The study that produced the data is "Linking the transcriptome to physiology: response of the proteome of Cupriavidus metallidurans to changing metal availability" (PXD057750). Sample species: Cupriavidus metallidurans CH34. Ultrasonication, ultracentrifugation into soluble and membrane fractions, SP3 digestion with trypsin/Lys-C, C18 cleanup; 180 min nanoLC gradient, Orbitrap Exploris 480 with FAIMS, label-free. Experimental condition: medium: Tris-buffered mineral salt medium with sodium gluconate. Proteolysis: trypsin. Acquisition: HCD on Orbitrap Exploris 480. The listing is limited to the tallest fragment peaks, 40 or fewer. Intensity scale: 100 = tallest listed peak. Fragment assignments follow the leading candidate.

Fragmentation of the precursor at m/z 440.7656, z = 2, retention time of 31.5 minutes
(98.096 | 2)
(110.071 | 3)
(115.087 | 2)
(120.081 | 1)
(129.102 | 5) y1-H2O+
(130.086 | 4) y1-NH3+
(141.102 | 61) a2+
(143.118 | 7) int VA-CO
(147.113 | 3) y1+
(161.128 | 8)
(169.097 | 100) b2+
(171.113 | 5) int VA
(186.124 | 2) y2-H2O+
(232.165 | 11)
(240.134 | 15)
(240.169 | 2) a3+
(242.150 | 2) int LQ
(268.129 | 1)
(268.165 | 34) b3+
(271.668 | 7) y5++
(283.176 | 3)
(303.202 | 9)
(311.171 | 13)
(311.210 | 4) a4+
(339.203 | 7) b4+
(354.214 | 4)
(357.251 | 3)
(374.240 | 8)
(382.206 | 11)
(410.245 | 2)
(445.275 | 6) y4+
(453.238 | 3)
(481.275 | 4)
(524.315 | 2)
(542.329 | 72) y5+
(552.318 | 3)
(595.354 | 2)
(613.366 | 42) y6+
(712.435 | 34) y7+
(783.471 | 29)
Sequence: APVAPLQGK (0.70)
Observed mass: 879.517 Da